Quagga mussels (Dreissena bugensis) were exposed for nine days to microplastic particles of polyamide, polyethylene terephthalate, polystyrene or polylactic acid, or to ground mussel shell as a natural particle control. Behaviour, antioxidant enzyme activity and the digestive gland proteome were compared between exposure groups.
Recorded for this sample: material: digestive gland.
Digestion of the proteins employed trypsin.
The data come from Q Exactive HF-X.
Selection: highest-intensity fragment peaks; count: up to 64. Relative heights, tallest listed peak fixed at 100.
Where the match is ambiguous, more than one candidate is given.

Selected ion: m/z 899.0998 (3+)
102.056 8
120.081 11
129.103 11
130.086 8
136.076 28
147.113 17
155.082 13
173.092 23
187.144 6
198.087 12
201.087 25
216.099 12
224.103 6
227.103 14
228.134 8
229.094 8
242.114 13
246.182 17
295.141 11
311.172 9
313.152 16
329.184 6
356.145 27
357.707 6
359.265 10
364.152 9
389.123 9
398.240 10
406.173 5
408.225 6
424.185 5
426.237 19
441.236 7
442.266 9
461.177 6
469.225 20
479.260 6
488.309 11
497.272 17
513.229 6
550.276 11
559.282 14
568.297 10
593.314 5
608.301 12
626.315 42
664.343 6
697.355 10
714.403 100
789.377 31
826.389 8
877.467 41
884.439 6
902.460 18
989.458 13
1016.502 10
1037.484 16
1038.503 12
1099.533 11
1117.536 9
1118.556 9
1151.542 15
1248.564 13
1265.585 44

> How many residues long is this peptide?
24 amino acid residues.

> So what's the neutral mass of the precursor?
2694.278 Da [(m/z − 1.00728) × 3].

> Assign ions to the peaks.
714.40 y6; 1265.59 y10; 626.32 b7; 877.47 y7; 136.08 immonium Y; 356.15 PEE internal; 201.09 b2; 173.09 a2; 426.24 PGSAL internal; 147.11 y1; 246.18 y2; 497.27 PGSALA internal; 1037.48 y8; 313.15 PGSA internal; 1151.54 y9; 227.10 EP internal; 1248.56 y10-NH3; 155.08 PG internal; 242.11 PGS internal; 989.46 b10; 198.09 NT-H2O internal; 608.30 b7-H2O; 216.10 NT internal; 129.10 y1-H2O; 488.31 y4; 359.27 y3; 568.30 PEEIV internal; 697.36 b8; 364.15 AEY internal; 389.12 NNC(cam) internal; 1118.56 y19-H2O²⁺; 311.17 INT-H2O internal; 442.27 INTI internal; 228.13 IN internal; 130.09 y1-NH3; 102.06 immonium E; 826.39 b9; 229.09 NN internal; 224.10 PGS-H2O internal; 357.71 y6²⁺; 329.18 INT internal; 513.23 b6; 424.19 b5-H2O

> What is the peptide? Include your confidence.
AEPGSALAEYINTINNC(cam)YPEEIVK (confident)

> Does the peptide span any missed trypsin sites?
None.